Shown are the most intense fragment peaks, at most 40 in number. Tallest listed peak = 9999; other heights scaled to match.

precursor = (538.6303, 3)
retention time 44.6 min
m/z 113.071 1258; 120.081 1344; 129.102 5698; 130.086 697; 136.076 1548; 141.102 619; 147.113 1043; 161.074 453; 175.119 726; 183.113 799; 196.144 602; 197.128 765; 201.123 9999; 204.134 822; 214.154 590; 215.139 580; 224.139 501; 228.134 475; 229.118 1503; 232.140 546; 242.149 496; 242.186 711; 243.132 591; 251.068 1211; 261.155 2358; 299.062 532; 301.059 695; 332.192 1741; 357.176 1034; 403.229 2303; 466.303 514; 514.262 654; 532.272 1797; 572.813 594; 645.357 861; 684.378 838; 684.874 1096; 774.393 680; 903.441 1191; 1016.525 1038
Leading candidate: DLQLKIEELEAAGGK, confident
Mods: none | Mass error: +1.2 ppm | Explained intensity: 76% | Backbone bonds with an ion: 13 of 14 | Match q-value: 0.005
Ions assigned:
147.113,y1 +K
204.134,y2 +G
261.155,y3 +G
332.192,y4 +A
403.229,y5 +A
532.272,y6 +E
645.357,y7 +L
774.393,y8 +E
903.441,y9 +E
1016.525,y10 +I
572.813,y11^2+ +K
229.118,b2 +DL
357.176,b3 +Q
129.102,y1-18
130.086,y1-17
514.262,y6-18
684.378,y13-18^2+
684.874,y13-17^2+
201.123,a2
214.154,int LQ-28
215.139,int IE-28
242.149,int LQ
242.186,int LK
243.132,int IE

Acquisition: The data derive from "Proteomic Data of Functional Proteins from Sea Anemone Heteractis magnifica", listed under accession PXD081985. Conditions of this sample: organism: Heteractis magnifica; material: tentacle tissue. Enzyme used for proteolysis: trypsin. Spectra from Q Exactive, fragmentation method HCD.